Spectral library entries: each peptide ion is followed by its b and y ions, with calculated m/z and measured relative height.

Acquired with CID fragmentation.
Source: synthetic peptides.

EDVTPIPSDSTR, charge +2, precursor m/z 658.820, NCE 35
245.077 30 b2
331.659 20 y6++
344.145 60 b3
363.199 90 y3
436.727 110 y8++
445.193 210 b4
478.226 20 y4
487.251 140 y9++
536.785 30 y10++
542.246 20 b5
565.258 180 y5
662.310 40 y6
775.394 20 y7
872.447 999 y8
973.495 190 y9
1072.563 20 y10

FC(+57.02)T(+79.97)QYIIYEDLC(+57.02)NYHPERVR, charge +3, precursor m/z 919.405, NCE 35
274.187 10 y2
280.169 10 y4++
308.106 150 b2
328.696 50 y5++
397.225 40 y6++
430.288 50 y3
478.757 20 y7++
489.120 80 b3
535.778 40 y8++
559.331 10 y4
615.793 80 y9++
617.179 100 b4
656.384 60 y5
672.336 629 y10++
729.849 320 y11++
780.242 160 b5
793.443 30 y6
794.370 450 y12++
875.902 999 y13++
893.326 90 b6
932.444 629 y14++
956.506 20 y7
988.986 919 y15++
1006.410 40 b7
1070.549 759 y8
1134.547 939 y17++
1163.963 30 b17++
1169.474 30 b8
1225.054 360 y18++
1291.548 20 b19++
1298.516 10 b9
1305.069 30 y19++
1413.543 20 b10

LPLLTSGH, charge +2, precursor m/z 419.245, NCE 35
156.077 20 y1
211.144 130 b2
213.098 10 y2
300.130 40 y3
314.177 20 y6++
324.228 120 b3
362.703 999 y7++
401.178 290 y4
437.312 60 b4
514.262 170 y5
538.360 20 b5
627.346 300 y6
724.399 80 y7